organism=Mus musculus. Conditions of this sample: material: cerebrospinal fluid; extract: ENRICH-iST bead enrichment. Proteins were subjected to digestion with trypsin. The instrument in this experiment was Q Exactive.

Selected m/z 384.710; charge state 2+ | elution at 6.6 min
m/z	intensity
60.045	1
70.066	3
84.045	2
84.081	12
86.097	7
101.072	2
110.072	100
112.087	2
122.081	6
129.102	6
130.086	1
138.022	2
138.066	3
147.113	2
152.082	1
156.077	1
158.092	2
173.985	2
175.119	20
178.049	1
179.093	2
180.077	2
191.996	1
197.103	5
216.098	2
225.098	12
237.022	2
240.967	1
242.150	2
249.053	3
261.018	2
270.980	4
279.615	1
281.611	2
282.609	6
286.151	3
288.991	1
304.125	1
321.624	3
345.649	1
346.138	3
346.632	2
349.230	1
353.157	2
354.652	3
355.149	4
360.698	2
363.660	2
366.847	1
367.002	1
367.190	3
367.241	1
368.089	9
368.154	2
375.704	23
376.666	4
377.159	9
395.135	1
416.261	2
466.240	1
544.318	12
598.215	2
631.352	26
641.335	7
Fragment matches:
- 110.072: imm. H
- 631.352: y6
- 375.704: parent-H2O++
- 175.119: y1
- 544.318: y5
- 225.098: b2
- 86.097: imm. L/I
- 197.103: a2
- 286.151: y2-NH3
- 158.092: y1-NH3
- 84.045: imm. Q-NH3
- 112.087: imm. R-NH3
- 242.150: internal LQ
- 216.098: internal SGA
- 353.157: b4
- 416.261: y3
- 101.072: imm. Q
- 60.045: imm. S
- 466.240: b5
Peptide call: HSGALQR, probability 0.98
Protein: Cadherin-2 (Cdh2, P15116) | Species: Mus musculus | Observed mass: 767.405 Da | Stretches of unproven order: G3-A4